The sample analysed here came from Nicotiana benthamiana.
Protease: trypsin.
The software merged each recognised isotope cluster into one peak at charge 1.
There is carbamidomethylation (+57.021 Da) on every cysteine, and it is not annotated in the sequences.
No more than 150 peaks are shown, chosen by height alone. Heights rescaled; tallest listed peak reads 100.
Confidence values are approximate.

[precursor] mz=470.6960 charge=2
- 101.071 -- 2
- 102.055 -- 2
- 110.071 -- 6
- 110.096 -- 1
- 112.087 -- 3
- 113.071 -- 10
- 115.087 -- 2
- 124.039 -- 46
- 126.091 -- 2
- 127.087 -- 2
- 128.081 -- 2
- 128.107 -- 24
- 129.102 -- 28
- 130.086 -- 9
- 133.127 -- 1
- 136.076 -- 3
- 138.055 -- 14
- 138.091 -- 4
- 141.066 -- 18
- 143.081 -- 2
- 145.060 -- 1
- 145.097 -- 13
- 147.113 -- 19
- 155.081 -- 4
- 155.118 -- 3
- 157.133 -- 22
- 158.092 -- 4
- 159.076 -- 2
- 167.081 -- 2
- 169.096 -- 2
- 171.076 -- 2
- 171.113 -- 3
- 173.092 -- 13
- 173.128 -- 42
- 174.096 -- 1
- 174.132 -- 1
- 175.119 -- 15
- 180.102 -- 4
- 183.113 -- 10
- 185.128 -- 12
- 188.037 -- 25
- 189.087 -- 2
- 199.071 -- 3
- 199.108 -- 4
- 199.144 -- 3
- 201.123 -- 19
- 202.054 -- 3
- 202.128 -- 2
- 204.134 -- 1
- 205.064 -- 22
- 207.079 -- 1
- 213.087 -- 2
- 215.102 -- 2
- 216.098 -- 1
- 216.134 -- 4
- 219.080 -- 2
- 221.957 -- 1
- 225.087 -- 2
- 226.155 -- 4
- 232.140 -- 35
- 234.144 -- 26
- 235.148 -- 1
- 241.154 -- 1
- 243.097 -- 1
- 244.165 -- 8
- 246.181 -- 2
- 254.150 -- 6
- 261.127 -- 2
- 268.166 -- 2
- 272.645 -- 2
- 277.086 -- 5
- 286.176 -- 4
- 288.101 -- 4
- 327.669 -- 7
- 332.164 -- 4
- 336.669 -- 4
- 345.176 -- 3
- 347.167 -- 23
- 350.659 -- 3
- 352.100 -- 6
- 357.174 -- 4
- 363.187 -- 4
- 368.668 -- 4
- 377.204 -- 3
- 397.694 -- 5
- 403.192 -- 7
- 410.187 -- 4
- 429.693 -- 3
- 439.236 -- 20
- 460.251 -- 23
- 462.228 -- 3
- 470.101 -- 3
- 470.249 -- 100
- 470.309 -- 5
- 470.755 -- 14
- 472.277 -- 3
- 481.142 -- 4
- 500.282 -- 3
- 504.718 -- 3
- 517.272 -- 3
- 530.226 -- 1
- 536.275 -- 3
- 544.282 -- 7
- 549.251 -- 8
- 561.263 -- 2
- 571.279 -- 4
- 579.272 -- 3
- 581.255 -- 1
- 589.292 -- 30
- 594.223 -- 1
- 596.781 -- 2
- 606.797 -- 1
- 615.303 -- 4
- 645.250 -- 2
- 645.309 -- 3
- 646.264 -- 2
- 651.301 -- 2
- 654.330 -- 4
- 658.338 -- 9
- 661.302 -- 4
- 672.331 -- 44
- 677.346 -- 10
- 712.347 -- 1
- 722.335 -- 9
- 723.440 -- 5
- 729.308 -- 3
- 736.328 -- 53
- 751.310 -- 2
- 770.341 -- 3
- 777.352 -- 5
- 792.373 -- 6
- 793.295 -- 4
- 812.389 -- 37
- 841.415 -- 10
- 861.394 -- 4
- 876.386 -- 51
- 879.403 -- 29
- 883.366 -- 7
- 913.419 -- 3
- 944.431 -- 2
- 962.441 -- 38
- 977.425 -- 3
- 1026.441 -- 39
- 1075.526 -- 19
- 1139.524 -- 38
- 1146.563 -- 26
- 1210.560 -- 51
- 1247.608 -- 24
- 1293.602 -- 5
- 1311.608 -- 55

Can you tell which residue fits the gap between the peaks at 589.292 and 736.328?
Difference 147.036, in line with methionine (M) with oxidation (residue mass 147.035).

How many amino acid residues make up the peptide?
8 residues.

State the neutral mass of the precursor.
It comes to 939.377 Da, via (m/z − 1.00728) × 2.

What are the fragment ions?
{"175.119": "y1+", "232.140": "y2+", "347.167": "y3+", "460.251": "y4+", "589.292": "y5+", "736.328": "y6+", "368.668": "y6++", "883.366": "y7+", "205.064": "b2+", "352.100": "b3+", "481.142": "b4+", "594.223": "b5+", "158.092": "y1-NH3+", "571.279": "y5-H2O+", "672.331": "y6-CH4SO+", "336.669": "y6-CH4SO++", "141.066": "b2-CH4SO+", "288.101": "b3-CH4SO+", "530.226": "b5-CH4SO+", "645.250": "b6-CH4SO+", "102.055": "immonium E", "112.087": "immonium R-NH3"}

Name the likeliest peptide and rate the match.
1. GM[+15.9949]M[+15.9949]EIDGR: secure, 99%